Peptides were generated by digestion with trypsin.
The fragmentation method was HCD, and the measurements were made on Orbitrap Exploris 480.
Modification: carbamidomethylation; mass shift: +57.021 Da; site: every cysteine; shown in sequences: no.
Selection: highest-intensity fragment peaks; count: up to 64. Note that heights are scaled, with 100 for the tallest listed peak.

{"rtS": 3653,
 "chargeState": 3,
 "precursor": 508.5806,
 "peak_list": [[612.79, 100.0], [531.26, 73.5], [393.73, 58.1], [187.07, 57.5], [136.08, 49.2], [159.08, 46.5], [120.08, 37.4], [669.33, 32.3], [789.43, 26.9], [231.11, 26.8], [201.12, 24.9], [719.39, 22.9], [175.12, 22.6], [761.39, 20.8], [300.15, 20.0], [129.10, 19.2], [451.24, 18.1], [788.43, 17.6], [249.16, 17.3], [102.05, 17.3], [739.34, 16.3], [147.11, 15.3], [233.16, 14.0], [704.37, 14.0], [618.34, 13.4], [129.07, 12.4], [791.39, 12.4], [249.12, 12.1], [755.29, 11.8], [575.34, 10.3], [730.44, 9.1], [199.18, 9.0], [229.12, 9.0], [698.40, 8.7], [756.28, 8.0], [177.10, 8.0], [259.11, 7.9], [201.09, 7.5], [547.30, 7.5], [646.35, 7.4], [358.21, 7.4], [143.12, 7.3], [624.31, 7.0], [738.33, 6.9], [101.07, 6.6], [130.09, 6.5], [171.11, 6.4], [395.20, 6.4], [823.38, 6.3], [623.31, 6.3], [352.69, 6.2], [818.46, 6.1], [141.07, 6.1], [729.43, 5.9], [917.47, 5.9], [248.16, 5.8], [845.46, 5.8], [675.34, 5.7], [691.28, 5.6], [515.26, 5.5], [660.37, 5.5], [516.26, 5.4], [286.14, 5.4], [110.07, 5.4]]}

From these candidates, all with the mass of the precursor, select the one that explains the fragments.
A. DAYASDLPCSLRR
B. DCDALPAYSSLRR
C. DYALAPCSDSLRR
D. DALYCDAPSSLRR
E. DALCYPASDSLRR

The answer is D. How many b and y ions match? 4 for A, 1 for B, 4 for C, 9 for D and 7 for E.

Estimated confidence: firm
Fragment ions:
175.12 → y1
358.21 → y6^2+
393.73 → y7^2+
451.24 → y8^2+
531.26 → y9^2+
612.79 → y10^2+
669.33 → y11^2+
187.07 → b2
300.15 → b3
698.40 → y6-17
159.08 → a2
201.12 → int SL
136.08 → immonium Y